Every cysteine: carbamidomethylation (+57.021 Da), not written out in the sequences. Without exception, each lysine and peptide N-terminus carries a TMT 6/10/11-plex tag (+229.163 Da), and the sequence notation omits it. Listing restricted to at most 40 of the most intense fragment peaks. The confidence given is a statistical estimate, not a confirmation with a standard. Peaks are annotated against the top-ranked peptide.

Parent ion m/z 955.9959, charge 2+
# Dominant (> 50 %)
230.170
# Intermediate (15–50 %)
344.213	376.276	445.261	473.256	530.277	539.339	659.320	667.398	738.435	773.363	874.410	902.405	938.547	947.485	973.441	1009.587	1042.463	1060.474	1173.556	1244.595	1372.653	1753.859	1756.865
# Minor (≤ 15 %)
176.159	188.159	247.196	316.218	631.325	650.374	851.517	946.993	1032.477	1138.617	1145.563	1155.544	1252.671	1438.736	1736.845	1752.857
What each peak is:
376.276 → y1 +K
539.339 → y2 +Y
667.398 → y3 +Q
738.435 → y4 +A
851.517 → y5 +L
938.547 → y6 +S
1009.587 → y7 +A
1252.671 → y9 +NE
1438.736 → y11 +GE
344.213 → b1 +N
473.256 → b2 +E
530.277 → b3 +G
659.320 → b4 +E
773.363 → b5 +N
902.405 → b6 +E
973.441 → b7 +A
1060.474 → b8 +S
1173.556 → b9 +L
1244.595 → b10 +A
1372.653 → b11 +Q
650.374 → y3-NH3
1042.463 → b8-H2O
1155.544 → b9-H2O
316.218 → a1
445.261 → a2
631.325 → a4
874.410 → a6
1032.477 → a8
1145.563 → a9
946.993 → parent-H2O 2+
947.485 → parent-NH3 2+
230.170 → cleaved tag
Peptide: NEGENEASLAQYK
P(correct): 0.99
Precursor error: -0.8 ppm
Matched intensity: 91%
Cleavages seen: 12 of 12
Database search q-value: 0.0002
Protein match: Small ribosomal subunit protein mS35 (Mrps35, Q8BJZ4)
Protein positions: 298-310
Species: Mus musculus

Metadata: Species in the dataset: Homo sapiens and Mus musculus. The sample: method: TMT isobaric labelling, high pH reversed-phase fractionation, nanoLC-MS/MS DDA; fraction: fraction 7. Protease for the digest: trypsin. For these spectra the fragmentation method was HCD.